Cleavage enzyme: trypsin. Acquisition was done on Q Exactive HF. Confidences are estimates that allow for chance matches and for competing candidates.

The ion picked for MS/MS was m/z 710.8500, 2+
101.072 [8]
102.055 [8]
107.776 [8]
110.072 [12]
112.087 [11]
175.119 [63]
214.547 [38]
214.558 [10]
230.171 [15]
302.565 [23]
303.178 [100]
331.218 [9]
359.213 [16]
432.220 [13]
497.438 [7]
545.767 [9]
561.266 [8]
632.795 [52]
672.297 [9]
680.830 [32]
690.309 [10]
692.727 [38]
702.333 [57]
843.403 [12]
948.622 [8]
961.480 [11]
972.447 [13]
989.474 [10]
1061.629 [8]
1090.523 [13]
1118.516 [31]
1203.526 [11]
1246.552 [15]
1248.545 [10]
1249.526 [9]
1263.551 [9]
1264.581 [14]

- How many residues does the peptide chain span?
  The peptide is 9 residues long.

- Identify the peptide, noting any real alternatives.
  (tmt)-ESEREEEQR, near certain, 99%

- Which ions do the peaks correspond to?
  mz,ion
101.07,imm(Q)
102.06,imm(E)
112.09,imm(R-17)
175.12,y(1)
230.17,whole tag
303.18,y(2)
331.22,a(1)
359.21,b(1)
432.22,y(3)
561.27,y(4)
672.30,y(5)-18
690.31,y(5)
702.33,p-17^2
843.40,b(5)-17
961.48,a(6)
972.45,b(6)-17
989.47,b(6)
1090.52,a(7)
1118.52,b(7)

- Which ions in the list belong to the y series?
  y1, y2, y3, y4 and y5.